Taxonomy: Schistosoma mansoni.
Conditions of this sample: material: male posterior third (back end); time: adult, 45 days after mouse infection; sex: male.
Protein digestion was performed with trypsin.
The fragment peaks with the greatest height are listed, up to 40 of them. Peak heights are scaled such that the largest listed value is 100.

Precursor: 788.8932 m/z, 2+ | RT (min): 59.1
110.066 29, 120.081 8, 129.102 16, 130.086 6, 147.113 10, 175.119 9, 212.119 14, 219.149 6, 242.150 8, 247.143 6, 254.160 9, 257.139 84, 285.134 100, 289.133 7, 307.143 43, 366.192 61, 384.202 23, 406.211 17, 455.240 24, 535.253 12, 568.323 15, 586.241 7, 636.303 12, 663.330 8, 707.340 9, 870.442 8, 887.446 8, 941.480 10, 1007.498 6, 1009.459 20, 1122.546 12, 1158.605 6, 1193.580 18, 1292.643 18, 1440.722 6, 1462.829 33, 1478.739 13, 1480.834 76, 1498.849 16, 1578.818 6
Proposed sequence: HFVALSTNATEVC(cam)K - 99%
PTMs: carbamidomethylation on C13; Chemical formula: C68H109N19O22S; Precursor error: +0.2 ppm; Share of listed intensity explained: 68%; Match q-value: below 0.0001; Source protein: Glucose-6-phosphate isomerase (G4VPH5); Neutral mass: 1575.772 Da; Order not shown by the fragments: H1-F2, S6-N8
Assigned peaks:
147.113: y1
307.143: y2
406.211: y3
535.253: y4
636.303: y5
707.340: y6
1009.459: y9
1122.546: y10
1193.580: y11
1292.643: y12
285.134: b2
384.202: b3
455.240: b4
568.323: b5
870.442: b8
941.480: b9
129.102: y1-H2O
130.086: y1-NH3
289.133: y2-H2O
366.192: b3-H2O
257.139: a2
219.149: int FV-CO
247.143: int FV
120.081: imm. F